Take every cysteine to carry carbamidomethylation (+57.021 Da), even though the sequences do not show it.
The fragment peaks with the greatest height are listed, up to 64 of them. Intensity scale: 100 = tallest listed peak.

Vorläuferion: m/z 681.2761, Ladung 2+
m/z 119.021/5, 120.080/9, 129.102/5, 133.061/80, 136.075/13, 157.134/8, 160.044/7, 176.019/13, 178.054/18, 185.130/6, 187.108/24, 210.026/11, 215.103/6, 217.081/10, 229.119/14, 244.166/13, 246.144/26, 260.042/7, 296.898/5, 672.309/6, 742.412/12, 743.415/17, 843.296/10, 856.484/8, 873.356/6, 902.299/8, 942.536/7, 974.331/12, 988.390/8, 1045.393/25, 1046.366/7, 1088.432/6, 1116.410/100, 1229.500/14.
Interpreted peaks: 133.06 is y1, 246.14 is y2, 215.10 is b2, 843.30 is b7, 974.33 is b8, 1116.41 is b10, 1229.50 is b11, 229.12 is y2-NH3, 187.11 is a2, 157.13 is internal AL-CO, 185.13 is internal AL, 217.08 is internal ES
Likeliest peptide: DVESCHDMAALN
Match probability: 85%
Mods: only the fixed ones
Molecular formula: C53H84N16O22S2
Monoisotopic mass: 1360.5388 Da
Matched intensity: 59%
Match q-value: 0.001
Measured neutral mass: 1360.538 Da
Residues the ladder does not order: D1-V2, E3-D7

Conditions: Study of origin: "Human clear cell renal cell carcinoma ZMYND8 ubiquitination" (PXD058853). The biological material was derived from Homo sapiens. The study asks how the ubiquitin ligase adaptor SPOP modifies ZMYND8 in clear cell renal cell carcinoma and drives mTOR inhibitor resistance. For this dataset, tagged ZMYND8 was co-expressed with ubiquitin and SPOP in 293T cells and immunopurified (anti-HA or anti-Flag) to map ubiquitination sites. Sample conditions: strain: HEK293T; material: cell lysate immunoprecipitate; genotype: overexpression of tagged ZMYND8, ubiquitin and SPOP. Enzymatic digestion was performed using trypsin. Measurements were performed with LTQ Orbitrap Elite as the instrument. Fragment m/z values are singly charged equivalents where a charge could be assigned, and as recorded otherwise.